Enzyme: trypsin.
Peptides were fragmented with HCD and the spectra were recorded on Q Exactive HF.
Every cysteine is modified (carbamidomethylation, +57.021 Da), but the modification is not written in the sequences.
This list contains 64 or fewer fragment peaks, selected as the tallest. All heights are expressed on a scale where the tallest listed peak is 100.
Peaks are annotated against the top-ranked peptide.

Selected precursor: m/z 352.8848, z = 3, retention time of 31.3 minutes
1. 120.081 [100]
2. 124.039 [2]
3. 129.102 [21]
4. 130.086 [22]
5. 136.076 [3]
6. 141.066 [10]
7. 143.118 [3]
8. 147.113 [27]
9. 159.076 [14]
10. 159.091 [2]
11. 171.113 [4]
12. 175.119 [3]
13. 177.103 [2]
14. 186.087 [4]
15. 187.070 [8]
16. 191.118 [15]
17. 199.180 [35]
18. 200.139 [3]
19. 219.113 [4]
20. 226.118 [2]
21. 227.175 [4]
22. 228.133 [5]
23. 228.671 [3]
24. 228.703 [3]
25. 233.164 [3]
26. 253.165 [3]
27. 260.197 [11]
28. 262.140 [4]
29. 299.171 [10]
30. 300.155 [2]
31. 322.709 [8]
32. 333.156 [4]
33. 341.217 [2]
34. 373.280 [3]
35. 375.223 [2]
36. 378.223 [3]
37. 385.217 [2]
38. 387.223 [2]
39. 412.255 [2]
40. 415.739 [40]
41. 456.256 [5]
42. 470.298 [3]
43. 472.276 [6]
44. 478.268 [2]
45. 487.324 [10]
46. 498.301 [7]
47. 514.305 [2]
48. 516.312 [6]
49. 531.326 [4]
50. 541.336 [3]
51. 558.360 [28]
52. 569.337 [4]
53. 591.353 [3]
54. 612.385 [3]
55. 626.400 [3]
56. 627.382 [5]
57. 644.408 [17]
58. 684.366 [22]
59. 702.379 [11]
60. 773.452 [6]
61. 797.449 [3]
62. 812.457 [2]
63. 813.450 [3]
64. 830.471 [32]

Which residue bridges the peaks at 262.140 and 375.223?
The spacing of 113.083 matches leucine or isoleucine (L/I), whose residue mass is 113.084.

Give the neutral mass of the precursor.
(m/z − 1.00728) × 3 = 1055.633 Da.

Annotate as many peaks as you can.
[(147.11, "y1 +K"), (262.14, "y2 +N(deam)"), (375.22, "y3 +L"), (531.33, "y4 +R"), (644.41, "y5 +L"), (322.71, "y5(2+)"), (773.45, "y6 +E"), (830.47, "y7 +G"), (415.74, "y7(2+)"), (227.18, "b2 +LI"), (129.10, "y1-H2O"), (130.09, "y1-NH3"), (627.38, "y5-NH3"), (378.22, "y6-H2O(2+)"), (812.46, "y7-H2O"), (813.45, "y7-NH3"), (199.18, "a2"), (300.16, "internal IGE"), (385.22, "internal RLN(deam)"), (456.26, "internal GELR"), (498.30, "internal LRLN(deam)")]

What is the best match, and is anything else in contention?
LIGELRLN(deam)K [99%]

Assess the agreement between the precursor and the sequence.
Calculated m/z 352.8852 implies an error of -1.3 ppm.

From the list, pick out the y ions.
y1, y2, y3, y4, y5, y6 and y7.